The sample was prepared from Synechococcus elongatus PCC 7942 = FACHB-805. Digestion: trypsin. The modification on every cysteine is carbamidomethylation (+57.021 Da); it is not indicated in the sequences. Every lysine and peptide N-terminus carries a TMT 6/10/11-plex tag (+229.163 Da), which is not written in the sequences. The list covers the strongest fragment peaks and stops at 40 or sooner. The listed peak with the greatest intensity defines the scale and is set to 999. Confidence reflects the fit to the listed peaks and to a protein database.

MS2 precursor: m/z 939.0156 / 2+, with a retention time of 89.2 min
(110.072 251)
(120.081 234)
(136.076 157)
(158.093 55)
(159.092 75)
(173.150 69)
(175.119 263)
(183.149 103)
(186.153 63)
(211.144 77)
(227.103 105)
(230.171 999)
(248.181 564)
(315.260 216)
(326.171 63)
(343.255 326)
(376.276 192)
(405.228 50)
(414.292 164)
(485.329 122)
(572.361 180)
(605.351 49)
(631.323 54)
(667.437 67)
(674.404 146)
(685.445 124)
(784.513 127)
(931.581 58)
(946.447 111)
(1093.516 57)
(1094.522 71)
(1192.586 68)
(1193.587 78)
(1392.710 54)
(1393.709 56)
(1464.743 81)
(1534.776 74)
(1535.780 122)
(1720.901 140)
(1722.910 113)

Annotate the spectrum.
120.08: imm(F), 158.09: y1-NH3+, 175.12: y1+, 227.10: int(PE), 230.17: cleaved tag, 315.26: a1+, 326.17: int(PEV), 343.26: b1+, 405.23: y3+, 414.29: b2+, 485.33: b3+, 572.36: b4+, 631.32: y5+, 667.44: b5-H2O+, 685.45: b5+, 784.51: b6+, 931.58: b7+, 946.45: y8+, 1093.52: y9+, 1094.52: y9+ 13C, 1192.59: y10+, 1193.59: y10+ 13C, 1392.71: y12+, 1393.71: y12+ 13C, 1534.78: y14+, 1535.78: y14+ 13C

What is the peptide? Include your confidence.
1) LAASIVFPSMPEVMR | near certain